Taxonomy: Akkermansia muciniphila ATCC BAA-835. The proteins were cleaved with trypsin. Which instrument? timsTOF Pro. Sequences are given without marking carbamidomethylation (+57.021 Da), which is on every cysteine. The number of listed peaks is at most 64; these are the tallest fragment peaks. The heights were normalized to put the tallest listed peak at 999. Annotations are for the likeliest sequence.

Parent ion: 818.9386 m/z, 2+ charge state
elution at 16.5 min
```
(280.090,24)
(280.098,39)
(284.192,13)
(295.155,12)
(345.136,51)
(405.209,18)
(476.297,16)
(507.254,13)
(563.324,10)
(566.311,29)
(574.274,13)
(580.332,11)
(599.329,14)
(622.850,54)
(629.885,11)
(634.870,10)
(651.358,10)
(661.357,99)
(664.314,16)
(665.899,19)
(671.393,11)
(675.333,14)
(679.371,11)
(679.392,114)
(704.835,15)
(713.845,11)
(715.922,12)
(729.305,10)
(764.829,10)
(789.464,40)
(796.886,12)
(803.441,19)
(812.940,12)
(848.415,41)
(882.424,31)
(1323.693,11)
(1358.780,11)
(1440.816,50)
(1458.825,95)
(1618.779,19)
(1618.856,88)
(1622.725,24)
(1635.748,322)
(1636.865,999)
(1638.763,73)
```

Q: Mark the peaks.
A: 280.098 y2 +TC; 848.415 y8; 1323.693 y12; 661.357 b6; 789.464 b7 +K; 566.311 b11²⁺; 622.850 b12²⁺ +I; 679.392 b13²⁺ +I; 1458.825 b14 +T; 1440.816 b14-H2O; 1636.865 parent; 476.297 internal PHLK

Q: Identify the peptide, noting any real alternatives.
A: EALPHLKPGTSIITC, very high, 99%